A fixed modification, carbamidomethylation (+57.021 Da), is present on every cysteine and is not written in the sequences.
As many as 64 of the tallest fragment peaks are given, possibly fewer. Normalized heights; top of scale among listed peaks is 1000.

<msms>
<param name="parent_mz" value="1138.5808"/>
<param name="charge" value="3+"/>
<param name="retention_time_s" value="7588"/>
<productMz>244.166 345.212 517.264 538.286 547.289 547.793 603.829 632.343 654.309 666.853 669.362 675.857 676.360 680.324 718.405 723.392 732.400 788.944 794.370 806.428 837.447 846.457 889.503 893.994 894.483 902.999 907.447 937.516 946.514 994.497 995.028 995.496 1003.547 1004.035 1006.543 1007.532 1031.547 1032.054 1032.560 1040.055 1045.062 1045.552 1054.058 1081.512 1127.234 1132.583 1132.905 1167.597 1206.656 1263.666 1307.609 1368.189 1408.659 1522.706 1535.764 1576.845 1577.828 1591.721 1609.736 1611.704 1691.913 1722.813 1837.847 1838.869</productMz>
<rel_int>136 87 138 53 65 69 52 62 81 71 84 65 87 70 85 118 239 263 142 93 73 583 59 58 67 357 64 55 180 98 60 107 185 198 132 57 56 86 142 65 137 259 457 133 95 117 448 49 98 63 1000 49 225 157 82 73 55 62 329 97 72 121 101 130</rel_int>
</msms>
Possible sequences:
1) KRPSAEHSLSIGSLLDISNTPESSINYGDTPK (0.99)
Modifications: none; Calculated mass: 3412.7110 Da; Error: +2.8 ppm; Matched intensity: 85%; Bonds covered: 22 of 31; Source protein: Protein ECT2 (ECT2, Q9H8V3); Position in protein: 403-434; Order not shown by the fragments: K1-E6, S8-L9, P21-E22, G28-D29, P31-K32
Identified fragments:
ion	m/z
y12	1307.61
b16++	846.46
b20++	1054.06
precursor-NH3+++	1132.91
b17++	903.00
y15	1609.74
b15++	788.94
b20-NH3++	1045.55
b14++	732.40
y13	1408.66
b19++	1003.55
b18++	946.51
y14	1522.71
y7	794.37
y5	517.26
b20-H2O++	1045.06
y2	244.17
y10	1081.51
b9	1006.54
y16	1722.81
b14-H2O++	723.39
precursor-H2O+++	1132.58
y9 isotope	995.50
y17	1837.85
y9	994.50
b11	1206.66
b7	806.43
b13++ isotope	676.36
y3	345.21
b6	669.36
y12++	654.31
b16-H2O++	837.45
b16	1691.91
b13-H2O++	666.85
y6	680.32
b10++ isotope	547.79
b17-NH3++	894.48
b10++	547.29
b13++	675.86
y8	907.45
b12	1263.67
y15-H2O	1591.72
b12++	632.34
b19-NH3++	995.03
b17-H2O++	893.99
b18-H2O++	937.52
b10-H2O++	538.29
b11++	603.83

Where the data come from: This one is from Homo sapiens. Recorded for this sample: strain: LoVo. Digestion: trypsin. The peptide ions were fragmented by HCD.